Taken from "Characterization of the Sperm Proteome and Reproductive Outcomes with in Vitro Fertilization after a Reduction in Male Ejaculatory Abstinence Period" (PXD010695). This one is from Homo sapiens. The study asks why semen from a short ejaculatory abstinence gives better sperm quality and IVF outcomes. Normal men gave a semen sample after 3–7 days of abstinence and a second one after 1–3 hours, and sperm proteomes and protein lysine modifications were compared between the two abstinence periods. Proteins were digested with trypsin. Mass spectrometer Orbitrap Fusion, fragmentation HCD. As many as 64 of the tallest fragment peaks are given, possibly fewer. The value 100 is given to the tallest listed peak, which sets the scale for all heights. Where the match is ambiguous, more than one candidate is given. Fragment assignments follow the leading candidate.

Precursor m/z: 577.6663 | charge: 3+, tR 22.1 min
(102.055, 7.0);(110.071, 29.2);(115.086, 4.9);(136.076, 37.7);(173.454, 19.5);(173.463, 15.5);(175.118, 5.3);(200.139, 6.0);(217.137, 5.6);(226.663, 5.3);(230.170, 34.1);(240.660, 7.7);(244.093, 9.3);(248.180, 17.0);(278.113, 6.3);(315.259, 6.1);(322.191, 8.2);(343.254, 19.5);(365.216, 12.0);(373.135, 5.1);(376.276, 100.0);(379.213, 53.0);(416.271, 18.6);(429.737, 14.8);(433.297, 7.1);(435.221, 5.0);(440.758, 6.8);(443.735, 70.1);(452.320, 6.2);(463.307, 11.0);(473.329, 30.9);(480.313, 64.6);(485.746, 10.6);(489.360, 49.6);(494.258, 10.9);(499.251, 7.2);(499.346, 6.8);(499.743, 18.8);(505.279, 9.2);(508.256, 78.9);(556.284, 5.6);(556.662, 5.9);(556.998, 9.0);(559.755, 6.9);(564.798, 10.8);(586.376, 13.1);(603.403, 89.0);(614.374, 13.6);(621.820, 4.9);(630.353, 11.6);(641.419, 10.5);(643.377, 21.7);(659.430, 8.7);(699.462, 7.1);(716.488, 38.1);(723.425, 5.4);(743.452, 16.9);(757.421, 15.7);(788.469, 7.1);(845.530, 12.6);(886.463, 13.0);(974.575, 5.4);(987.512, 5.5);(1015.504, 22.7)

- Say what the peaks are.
    376.276 y1
  489.360 y2
  603.403 y3
  716.488 y4
  845.530 y5
  974.575 y6
  343.254 b1
  480.313 b2
  240.660 b2++
  643.377 b3
  322.191 b3++
  757.421 b4
  379.213 b4++
  886.463 b5
  443.735 b5++
  1015.504 b6
  508.256 b6++
  564.798 b7++
  621.820 b8++
  586.376 y3-NH3
  699.462 y4-NH3
  435.221 b5-NH3++
  499.251 b6-H2O++
  499.743 b6-NH3++
  556.284 b7-NH3++
  315.259 a1
  452.320 a2
  987.512 a6
  244.093 internal-NE
  278.113 internal-YN
  373.135 internal-NEE
  102.055 imm(E)
  110.071 imm(H)
  136.076 imm(Y)
  230.170 intact tag

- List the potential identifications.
  * [TMT6plex]-LHYNEELNIK[TMT6plex] (confidence 99%)